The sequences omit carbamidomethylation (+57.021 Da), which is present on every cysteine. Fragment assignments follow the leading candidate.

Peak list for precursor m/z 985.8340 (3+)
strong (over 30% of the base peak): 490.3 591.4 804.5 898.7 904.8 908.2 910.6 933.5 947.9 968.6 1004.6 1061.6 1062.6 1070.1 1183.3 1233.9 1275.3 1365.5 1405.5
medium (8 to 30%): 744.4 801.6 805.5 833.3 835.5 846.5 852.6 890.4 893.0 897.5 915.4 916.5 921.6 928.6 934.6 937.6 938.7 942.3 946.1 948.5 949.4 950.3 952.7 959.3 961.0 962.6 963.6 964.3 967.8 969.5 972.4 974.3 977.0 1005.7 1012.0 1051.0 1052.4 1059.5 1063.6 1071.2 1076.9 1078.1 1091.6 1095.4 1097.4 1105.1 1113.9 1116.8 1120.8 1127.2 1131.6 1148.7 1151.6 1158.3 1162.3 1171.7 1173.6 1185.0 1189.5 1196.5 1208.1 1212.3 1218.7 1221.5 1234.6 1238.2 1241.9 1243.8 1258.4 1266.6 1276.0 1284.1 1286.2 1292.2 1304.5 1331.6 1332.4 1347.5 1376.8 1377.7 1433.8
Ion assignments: y4 490.3, y5 591.4, y7 804.5, y8 933.5, y9 1004.6, y10 1151.6, y16++ 904.8, y17++ 947.9, y24++ 1365.5, b8 962.6, b9 1061.6, b10 1148.7, b12 1376.8, b13 1433.8, b19++ 1076.9, b21++ 1183.3, b22++ 1233.9, b25++ 1405.5, b10-NH3 1131.6, b23-H2O++ 1275.3, y7 M+1 805.5, y8 M+1 934.6, b8 M+1 963.6, y9 M+1 1005.7, b9 M+1 1062.6, b12 M+1 1377.7
Best candidate: LLPYQAFEVSLDGLEEFAENVTTLEK, almost certain, 99%
PTMs: none
Precursor error: +0.0 ppm
Matched intensity: 42%
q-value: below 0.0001
Measured neutral mass: 2954.480 Da
Order not shown by the fragments: P3-E8, L11-D12, L14-E16, N20-V21, T23-E25

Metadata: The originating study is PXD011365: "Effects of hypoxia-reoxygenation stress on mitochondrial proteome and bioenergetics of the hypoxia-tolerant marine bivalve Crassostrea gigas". Biological source: Magallana gigas. Experimental condition: material: gill mitochondria; extract: phosphoprotein-enriched mitochondrial proteins. The proteins underwent trypsin digestion. The fragment scans are low resolution (about ±0.5 m/z).